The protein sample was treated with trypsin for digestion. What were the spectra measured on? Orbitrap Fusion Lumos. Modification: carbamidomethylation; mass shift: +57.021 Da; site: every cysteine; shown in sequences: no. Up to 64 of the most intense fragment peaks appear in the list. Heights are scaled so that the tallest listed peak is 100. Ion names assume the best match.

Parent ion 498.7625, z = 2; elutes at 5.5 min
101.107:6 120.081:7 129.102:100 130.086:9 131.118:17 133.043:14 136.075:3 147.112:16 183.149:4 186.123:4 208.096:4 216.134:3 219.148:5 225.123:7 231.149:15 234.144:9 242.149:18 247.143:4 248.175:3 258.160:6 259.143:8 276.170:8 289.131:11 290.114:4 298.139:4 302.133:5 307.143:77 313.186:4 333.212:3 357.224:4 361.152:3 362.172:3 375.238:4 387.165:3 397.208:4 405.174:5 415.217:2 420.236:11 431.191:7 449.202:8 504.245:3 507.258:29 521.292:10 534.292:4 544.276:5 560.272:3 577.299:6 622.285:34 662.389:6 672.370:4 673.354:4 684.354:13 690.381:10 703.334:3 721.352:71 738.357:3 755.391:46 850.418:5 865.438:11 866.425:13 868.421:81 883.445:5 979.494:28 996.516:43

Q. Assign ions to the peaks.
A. 147.112 y1; 307.143 y2; 507.258 y4; 622.285 y5; 721.352 y6; 868.421 y7; 276.170 b2; 375.238 b3; 577.299 b5; 690.381 b6; 850.418 b7; 129.102 y1-18; 130.086 y1-17; 289.131 y2-18; 290.114 y2-17; 258.160 b2-18; 259.143 b2-17; 357.224 b3-18; 560.272 b5-17; 672.370 b6-18; 673.354 b6-17; 101.107 a1; 248.175 a2; 662.389 a6; 996.516 parent; 219.148 internal FV-28; 247.143 internal FV; 302.133 internal VDS; 361.152 internal SIC; 362.172 internal FVD; 415.217 internal VDSI; 449.202 internal FVDS; 120.081 imm F; 133.043 imm C(cam)

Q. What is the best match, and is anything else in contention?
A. KFVDSICK (secure, 99%)

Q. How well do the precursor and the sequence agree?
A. theoretical_mz=498.7628; error=-0.6 ppm.

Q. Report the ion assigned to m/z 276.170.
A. The peak at m/z 276.170 is assigned to b2, which represents the first 2 residues (KF), charge 1+.